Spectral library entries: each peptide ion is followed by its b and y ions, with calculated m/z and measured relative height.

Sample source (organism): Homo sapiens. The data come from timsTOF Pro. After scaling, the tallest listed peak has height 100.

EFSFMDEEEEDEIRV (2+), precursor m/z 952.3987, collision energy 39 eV
274.187 9 = y2+,
364.150 85 = b3+,
387.271 60 = y3+,
511.219 64 = b4+,
516.314 80 = y4+,
631.341 59 = y5+,
642.259 73 = b5+,
757.286 100 = b6+,
760.384 69 = y6+,
886.329 75 = b7+,
889.426 58 = y7+,
1018.469 23 = y8+,
1147.511 34 = y9+,
1262.538 26 = y10+,
1393.579 43 = y11+

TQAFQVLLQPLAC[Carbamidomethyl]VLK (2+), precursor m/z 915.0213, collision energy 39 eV
301.151 38 = b3+,
359.265 61 = y3+,
448.219 42 = b4+,
519.296 46 = y4+,
576.278 100 = b5+,
590.333 41 = y5+,
675.346 29 = b6+,
788.430 45 = b7+,
800.470 52 = y7+,
901.514 66 = b8+,
928.528 57 = y8+,
1029.573 16 = b9+,
1041.613 26 = y9+,
1154.697 39 = y10+,
1253.765 35 = y11+,
1381.824 12 = y12+,
1528.892 19 = y13+

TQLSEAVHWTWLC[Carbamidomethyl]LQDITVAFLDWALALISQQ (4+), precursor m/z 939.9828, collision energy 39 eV
343.198 76 = b3+,
362.167 100 = y3+,
475.251 47 = y4+,
588.335 75 = y5+,
659.372 81 = y6+,
670.325 46 = b11++,
729.378 65 = b7+,
772.456 65 = y7+,
806.882 62 = b13++,
843.493 69 = y8+,
866.437 39 = b8+,
1041.509 50 = b17++

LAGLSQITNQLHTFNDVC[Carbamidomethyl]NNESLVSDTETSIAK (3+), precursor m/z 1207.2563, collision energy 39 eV
218.150 100 = y2+,
242.150 43 = b3+,
442.266 34 = b5+,
749.404 37 = y7+,
864.431 42 = y8+,
877.447 80 = b16++,
1185.561 56 = b21++

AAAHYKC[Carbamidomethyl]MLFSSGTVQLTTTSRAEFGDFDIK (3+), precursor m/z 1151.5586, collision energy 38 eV
514.241 42 = b5+,
743.862 92 = y13++,
794.386 49 = y14++,
812.884 64 = b15++,
850.928 26 = y15++,
876.913 47 = b16++,
914.957 27 = y16++,
933.456 23 = b17++,
970.452 36 = y8+,
983.979 100 = b18++,
1041.489 48 = y9+,
1197.590 55 = y10+,
1206.594 43 = b22++,
1306.633 50 = b24++,
1486.717 27 = y13+,
1587.765 49 = y14+

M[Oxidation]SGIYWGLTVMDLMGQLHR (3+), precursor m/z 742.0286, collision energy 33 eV
568.244 31 = b5+,
610.342 100 = y5+,
741.382 40 = y6+,
828.921 61 = y14++,
854.466 46 = y7+,
969.493 63 = y8+,
995.505 42 = y17++,
1100.534 31 = y9+

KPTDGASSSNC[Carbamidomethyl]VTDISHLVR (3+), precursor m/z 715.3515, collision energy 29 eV
226.155 35 = b2+,
262.669 37 = y4++,
274.187 41 = y2+,
327.203 33 = b3+,
362.727 97 = y6++,
387.271 36 = y3+,
442.230 42 = b4+,
470.764 92 = y8++,
473.217 63 = b10++,
520.298 22 = y9++,
524.330 52 = y4+,
553.233 91 = b11++,
570.288 25 = b6+,
600.314 33 = y10++,
602.767 43 = b12++,
611.362 100 = y5+,
653.291 38 = b13++,
657.320 24 = b7+,
657.335 60 = y11++,
700.851 47 = y12++,
710.804 40 = b14++,
724.446 44 = y6+,
744.352 44 = b8+,
744.367 33 = y13++,
767.346 29 = b15++,
787.883 52 = y14++,
810.862 26 = b16++,
823.402 30 = y15++,
831.384 21 = b9+,
839.473 38 = y7+,
851.912 22 = y16++,
879.392 31 = b17++,
909.426 28 = y17++,
935.934 44 = b18++,
940.521 71 = y8+,
945.427 47 = b10+,
959.950 30 = y18++,
985.468 55 = b19++,
1008.476 32 = y19++,
1039.589 41 = y9+,
1105.458 27 = b11+,
1199.620 38 = y10+,
1204.526 22 = b12+,
1305.574 11 = b13+,
1420.601 3 = b14+

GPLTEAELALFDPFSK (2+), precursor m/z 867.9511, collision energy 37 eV
478.266 100 = y4+,
498.256 28 = b5+,
593.293 35 = y5+,
698.336 68 = b7+,
740.361 50 = y6+,
811.420 79 = b8+,
882.457 44 = b9+,
924.483 45 = y8+,
1037.567 23 = y9+,
1237.646 29 = y11+,
1257.636 7 = b12+

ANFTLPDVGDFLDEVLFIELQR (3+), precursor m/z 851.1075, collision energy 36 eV
303.178 15 = y2+,
333.156 40 = b3+,
403.232 26 = y6++,
416.262 23 = y3+,
434.203 27 = b4+,
459.774 26 = y7++,
509.308 31 = y8++,
545.304 100 = y4+,
547.287 85 = b5+,
573.830 14 = y9++,
644.340 23 = b6+,
658.388 89 = y5+,
759.367 13 = b7+,
805.457 92 = y6+,
858.436 37 = b8+,
915.457 27 = b9+,
918.541 44 = y7+,
1003.017 59 = y17++,
1017.609 23 = y8+,
1030.484 10 = b10+,
1059.560 24 = y18++,
1110.083 10 = y19++,
1146.652 22 = y9+,
1177.552 33 = b11+,
1261.679 9 = y10+,
1290.636 8 = b12+,
1374.763 5 = y11+,
1405.663 6 = b13+,
1534.706 10 = b14+,
1693.880 9 = y14+

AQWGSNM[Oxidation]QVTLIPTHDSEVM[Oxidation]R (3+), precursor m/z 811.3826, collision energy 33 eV
200.103 56 = b2+,
386.182 80 = b3+,
443.204 72 = b4+,
544.245 92 = y9++,
600.788 23 = y10++,
637.297 64 = y5+,
644.279 46 = b6+,
894.935 40 = y15++,
1023.983 36 = y18++,
1087.484 43 = y9+,
1117.022 100 = y19++

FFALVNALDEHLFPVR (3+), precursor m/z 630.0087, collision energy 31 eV
295.144 18 = b2+,
366.181 31 = b3+,
371.240 41 = y3+,
506.764 44 = y8++,
518.309 33 = y4+,
578.334 53 = b5+,
598.825 100 = y10++,
631.393 55 = y5+,
655.846 51 = y11++,
705.380 82 = y12++,
761.922 86 = y13++,
763.414 44 = b7+,
768.452 48 = y6+,
797.441 49 = y14++,
897.494 27 = y7+,
1012.521 47 = y8+,
1125.605 69 = y9+,
1310.685 51 = y11+

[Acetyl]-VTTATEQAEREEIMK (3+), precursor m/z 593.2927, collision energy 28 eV
403.215 69 = y6++,
516.266 90 = b5+,
565.278 50 = b10++,
567.285 65 = y9++,
645.309 11 = b6+,
717.848 26 = y12++,
773.368 100 = b7+,
805.424 50 = y6+

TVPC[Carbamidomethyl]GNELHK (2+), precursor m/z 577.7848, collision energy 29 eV
284.172 75 = y2+,
697.363 100 = y6+,
857.393 29 = y7+,
871.398 52 = b8+,
954.446 45 = y8+